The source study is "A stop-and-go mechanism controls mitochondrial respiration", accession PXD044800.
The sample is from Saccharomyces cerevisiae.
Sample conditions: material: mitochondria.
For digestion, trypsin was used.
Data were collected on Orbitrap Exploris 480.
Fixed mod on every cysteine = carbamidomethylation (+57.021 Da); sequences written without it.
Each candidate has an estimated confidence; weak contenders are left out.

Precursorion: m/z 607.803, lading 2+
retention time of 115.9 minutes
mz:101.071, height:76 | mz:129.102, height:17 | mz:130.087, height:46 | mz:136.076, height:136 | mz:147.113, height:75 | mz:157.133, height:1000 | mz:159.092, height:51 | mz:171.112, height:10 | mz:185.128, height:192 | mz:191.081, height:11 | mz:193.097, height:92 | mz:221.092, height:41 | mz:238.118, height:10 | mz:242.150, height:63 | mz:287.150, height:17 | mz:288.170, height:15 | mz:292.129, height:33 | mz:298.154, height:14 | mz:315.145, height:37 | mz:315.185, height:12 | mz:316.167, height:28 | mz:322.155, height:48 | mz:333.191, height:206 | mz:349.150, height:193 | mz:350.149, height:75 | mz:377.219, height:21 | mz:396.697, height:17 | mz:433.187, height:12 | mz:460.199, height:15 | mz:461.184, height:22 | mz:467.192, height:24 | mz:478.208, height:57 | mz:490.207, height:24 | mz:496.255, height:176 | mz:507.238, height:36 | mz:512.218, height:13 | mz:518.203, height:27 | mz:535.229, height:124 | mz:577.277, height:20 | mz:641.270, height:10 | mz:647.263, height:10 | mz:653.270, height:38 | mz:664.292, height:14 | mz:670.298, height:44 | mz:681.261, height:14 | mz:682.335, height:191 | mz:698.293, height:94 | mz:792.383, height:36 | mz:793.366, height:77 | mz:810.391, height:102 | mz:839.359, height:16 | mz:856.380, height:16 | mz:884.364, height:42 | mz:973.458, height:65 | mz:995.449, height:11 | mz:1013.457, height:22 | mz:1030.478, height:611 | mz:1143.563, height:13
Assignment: AIGYQWYWK
Match probability: 99%
Modified residues: none; Formula: C62H79N13O13; Bonds covered: 8 of 8; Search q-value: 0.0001; Protein: Cytochrome c oxidase subunit 2 (COX2, P00410); Precursor neutral mass: 1213.591 Da; Stretches of unproven order: none
Ions assigned:
mz:101.071, height:76, label:imm. Q | mz:129.102, height:17, label:y1-H2O | mz:130.087, height:46, label:y1-NH3 | mz:136.076, height:136, label:imm. Y | mz:147.113, height:75, label:y1 | mz:157.133, height:1000, label:a2 | mz:159.092, height:51, label:imm. W | mz:171.112, height:10, label:internal IG | mz:185.128, height:192, label:b2 | mz:191.081, height:11, label:? | mz:193.097, height:92, label:internal GY-CO | mz:221.092, height:41, label:internal GY | mz:238.118, height:10, label:? | mz:242.150, height:63, label:b3 | mz:287.150, height:17, label:internal QW-CO | mz:288.170, height:15, label:? | mz:292.129, height:33, label:internal YQ | mz:298.154, height:14, label:? | mz:315.145, height:37, label:internal QW | mz:315.185, height:12, label:? | mz:316.167, height:28, label:y2-NH3 | mz:322.155, height:48, label:internal WY-CO | mz:333.191, height:206, label:y2 | mz:349.150, height:193, label:internal GYQ | mz:350.149, height:75, label:internal WY | mz:377.219, height:21, label:? | mz:396.697, height:17, label:? | mz:433.187, height:12, label:? | mz:460.199, height:15, label:? | mz:461.184, height:22, label:? | mz:467.192, height:24, label:? | mz:478.208, height:57, label:internal YQW | mz:490.207, height:24, label:? | mz:496.255, height:176, label:y3 | mz:507.238, height:36, label:? | mz:512.218, height:13, label:? | mz:518.203, height:27, label:? | mz:535.229, height:124, label:internal GYQW | mz:577.277, height:20, label:? | mz:641.270, height:10, label:internal YQWY | mz:647.263, height:10, label:? | mz:653.270, height:38, label:? | mz:664.292, height:14, label:internal QWYW | mz:670.298, height:44, label:? | mz:681.261, height:14, label:? | mz:682.335, height:191, label:y4 | mz:698.293, height:94, label:? | mz:792.383, height:36, label:? | mz:793.366, height:77, label:y5-NH3 | mz:810.391, height:102, label:y5 | mz:839.359, height:16, label:? | mz:856.380, height:16, label:? | mz:884.364, height:42, label:? | mz:973.458, height:65, label:y6 | mz:995.449, height:11, label:? | mz:1013.457, height:22, label:y7-NH3 | mz:1030.478, height:611, label:y7 | mz:1143.563, height:13, label:y8